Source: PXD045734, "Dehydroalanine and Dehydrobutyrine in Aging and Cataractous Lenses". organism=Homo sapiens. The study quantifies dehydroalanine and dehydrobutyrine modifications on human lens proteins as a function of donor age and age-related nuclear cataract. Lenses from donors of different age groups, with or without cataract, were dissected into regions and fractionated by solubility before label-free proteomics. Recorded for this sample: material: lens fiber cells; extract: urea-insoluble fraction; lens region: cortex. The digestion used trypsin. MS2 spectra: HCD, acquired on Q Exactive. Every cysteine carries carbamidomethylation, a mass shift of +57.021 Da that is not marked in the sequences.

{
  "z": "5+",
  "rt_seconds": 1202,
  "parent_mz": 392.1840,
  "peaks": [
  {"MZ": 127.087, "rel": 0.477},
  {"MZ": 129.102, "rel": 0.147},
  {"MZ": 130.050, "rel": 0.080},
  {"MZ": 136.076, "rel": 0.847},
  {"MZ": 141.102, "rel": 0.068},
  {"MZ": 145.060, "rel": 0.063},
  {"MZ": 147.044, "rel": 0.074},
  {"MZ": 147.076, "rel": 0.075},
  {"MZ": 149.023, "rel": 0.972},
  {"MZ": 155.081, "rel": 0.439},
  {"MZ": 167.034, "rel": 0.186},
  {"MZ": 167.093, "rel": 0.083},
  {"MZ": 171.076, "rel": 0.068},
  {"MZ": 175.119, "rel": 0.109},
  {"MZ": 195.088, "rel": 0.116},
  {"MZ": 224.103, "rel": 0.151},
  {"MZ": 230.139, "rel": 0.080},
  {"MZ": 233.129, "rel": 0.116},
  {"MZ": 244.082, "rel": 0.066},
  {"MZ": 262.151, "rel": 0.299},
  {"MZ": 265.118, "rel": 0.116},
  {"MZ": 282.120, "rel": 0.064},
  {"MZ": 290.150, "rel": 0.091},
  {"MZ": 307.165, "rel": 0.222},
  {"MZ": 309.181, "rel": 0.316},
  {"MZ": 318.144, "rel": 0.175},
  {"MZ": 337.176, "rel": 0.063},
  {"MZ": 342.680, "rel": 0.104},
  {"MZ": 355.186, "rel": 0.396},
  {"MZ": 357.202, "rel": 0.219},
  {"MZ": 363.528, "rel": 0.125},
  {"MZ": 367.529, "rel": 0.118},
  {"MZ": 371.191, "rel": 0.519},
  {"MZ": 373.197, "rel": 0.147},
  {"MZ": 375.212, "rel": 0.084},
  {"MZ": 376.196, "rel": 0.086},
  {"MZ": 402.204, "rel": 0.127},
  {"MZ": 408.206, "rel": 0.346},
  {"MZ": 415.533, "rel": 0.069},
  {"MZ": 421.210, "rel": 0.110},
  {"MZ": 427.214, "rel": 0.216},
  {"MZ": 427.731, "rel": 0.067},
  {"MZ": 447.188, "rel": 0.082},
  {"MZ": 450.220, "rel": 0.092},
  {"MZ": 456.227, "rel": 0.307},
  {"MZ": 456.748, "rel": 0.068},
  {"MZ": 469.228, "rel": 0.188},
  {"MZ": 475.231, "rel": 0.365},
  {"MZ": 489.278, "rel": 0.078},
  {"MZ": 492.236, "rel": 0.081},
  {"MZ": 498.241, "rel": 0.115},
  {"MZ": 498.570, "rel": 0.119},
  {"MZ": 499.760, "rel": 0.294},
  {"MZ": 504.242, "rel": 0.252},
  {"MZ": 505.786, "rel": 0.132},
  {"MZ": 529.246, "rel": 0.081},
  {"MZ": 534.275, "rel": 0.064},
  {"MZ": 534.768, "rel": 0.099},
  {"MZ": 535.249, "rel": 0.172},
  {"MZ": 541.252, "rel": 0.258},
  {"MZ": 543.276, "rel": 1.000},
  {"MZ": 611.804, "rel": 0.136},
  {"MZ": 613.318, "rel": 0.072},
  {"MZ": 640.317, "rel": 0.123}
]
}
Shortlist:
1) GPYESGSGHSSGLGHRESR [99%]
Elemental formula: C79H121N29O30
Monoisotopic mass: 1955.8834 Da
Bonds covered: 14 of 18
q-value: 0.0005
Protein match: Hornerin (HRNR, Q86YZ3)
Protein's organism: Homo sapiens
Precursor neutral mass: 1955.884 Da
Order taken from the database: G1-P2, S11-G12, H15-E17
Peak annotations:
- 127.087: a2
- 136.076: Y immonium
- 145.060: int. SG
- 155.081: b2
- 167.093: int. GH-28
- 175.119: y1
- 195.088: int. GH
- 262.151: y2
- 282.120: int. SGH
- 290.150: a3
- 318.144: b3
- 342.680: y5^2
- 371.191: y6^2
- 408.206: y11^3
- 427.214: y12^3
- 427.731: y7^2
- 447.188: b4
- 456.227: y13^3
- 475.231: y14^3
- 499.760: y9^2
- 504.242: y15^3
- 534.275: y10-18^2
- 534.768: y10-17^2
- 543.276: y10^2
- 611.804: y11^2
- 640.317: y12^2